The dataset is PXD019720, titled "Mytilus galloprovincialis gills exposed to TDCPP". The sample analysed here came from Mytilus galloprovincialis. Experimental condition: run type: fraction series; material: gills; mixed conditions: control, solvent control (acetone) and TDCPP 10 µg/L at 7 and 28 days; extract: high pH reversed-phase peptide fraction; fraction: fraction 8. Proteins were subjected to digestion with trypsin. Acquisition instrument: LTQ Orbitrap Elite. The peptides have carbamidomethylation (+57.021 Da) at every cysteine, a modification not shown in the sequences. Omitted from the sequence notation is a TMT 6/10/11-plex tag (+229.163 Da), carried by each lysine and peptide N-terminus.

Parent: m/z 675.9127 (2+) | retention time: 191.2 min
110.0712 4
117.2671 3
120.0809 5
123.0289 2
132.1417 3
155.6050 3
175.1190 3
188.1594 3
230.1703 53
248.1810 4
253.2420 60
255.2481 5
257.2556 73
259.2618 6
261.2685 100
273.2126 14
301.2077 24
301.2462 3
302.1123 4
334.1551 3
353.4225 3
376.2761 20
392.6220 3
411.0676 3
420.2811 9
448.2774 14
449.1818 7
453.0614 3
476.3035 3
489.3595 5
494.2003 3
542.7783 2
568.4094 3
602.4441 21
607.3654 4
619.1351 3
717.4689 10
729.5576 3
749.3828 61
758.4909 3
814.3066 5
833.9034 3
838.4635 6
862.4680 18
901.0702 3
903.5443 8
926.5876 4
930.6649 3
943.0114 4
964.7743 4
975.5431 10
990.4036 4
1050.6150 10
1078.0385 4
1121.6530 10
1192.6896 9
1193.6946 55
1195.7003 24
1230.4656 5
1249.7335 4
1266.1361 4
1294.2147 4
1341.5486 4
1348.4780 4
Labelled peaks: 376.2761 y1 | 489.3595 y2 | 602.4441 y3 | 717.4689 y4 | 903.5443 y5 | 1050.6150 y6 | 301.2077 b1 | 448.2774 b2 | 749.3828 b4 | 862.4680 b5 | 975.5431 b6 | 273.2126 a1 | 420.2811 a2 | 449.1818 FWD internal | 120.0809 imm. F | 230.1703 whole tag
Sequence: AFWDLLK
How sure: confident, 99%
PTMs: only the fixed ones; Formula: C61[13C]8H105N11[15N]2O14; Calculated monoisotopic mass: 1349.8113 Da; Mass error: -0.3 ppm; Cleavages seen: 6 of 6; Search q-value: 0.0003; Protein: Formin-binding protein 1 (MGAL_10B045185, A0A8B6GB63); Taxon: Mytilus galloprovincialis; Measured neutral mass: 1349.811 Da; Order not fixed by the main ion series: none